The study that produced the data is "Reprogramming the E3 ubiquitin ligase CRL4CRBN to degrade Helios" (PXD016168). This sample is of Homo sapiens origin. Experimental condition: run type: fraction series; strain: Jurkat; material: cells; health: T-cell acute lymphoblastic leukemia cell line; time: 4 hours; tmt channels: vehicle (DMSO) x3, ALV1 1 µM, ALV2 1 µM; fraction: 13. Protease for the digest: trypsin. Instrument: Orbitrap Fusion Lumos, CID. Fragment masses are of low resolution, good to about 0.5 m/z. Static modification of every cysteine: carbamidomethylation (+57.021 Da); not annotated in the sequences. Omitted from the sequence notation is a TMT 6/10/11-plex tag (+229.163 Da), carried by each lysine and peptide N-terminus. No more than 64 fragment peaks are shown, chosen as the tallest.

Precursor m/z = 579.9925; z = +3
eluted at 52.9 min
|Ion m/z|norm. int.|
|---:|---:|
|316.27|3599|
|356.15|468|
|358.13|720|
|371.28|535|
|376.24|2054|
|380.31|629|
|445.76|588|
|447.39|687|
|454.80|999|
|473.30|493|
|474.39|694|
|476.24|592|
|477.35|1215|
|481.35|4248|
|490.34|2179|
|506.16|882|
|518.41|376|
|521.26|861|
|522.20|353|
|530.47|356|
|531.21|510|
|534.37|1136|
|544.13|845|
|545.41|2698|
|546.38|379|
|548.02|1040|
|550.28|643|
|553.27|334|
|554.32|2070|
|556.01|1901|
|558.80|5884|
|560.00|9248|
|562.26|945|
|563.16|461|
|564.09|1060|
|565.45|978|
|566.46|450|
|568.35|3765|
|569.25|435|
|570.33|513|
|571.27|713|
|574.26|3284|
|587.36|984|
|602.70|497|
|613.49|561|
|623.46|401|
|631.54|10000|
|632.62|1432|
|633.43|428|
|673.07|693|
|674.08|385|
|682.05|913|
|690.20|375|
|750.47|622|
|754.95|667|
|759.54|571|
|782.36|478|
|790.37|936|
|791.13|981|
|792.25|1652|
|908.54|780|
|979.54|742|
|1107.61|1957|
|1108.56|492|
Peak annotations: {"376.24": "y1", "447.39": "y2", "534.37": "y3", "631.54": "y4", "316.27": "y4²⁺", "759.54": "y5", "380.31": "y5²⁺", "474.39": "b2", "587.36": "b3", "750.47": "b4", "908.54": "b6", "454.80": "b6²⁺", "979.54": "b7", "490.34": "b7²⁺", "1107.61": "b8", "554.32": "b8²⁺", "682.05": "b11²⁺", "613.49": "y4-H2O", "445.76": "b6-H2O²⁺", "481.35": "b7-H2O²⁺", "545.41": "b8-H2O²⁺", "574.26": "p-H2O³⁺", "632.62": "y4 isotope", "1108.56": "b8 isotope"}
Peptide matches:
1. M(ox)PIYGTAQPSAK, 0.99
Modifications: oxidation on M1
Precursor error: +1.1 ppm
Explained intensity: 50%
Backbone bonds with an ion: 9 of 11
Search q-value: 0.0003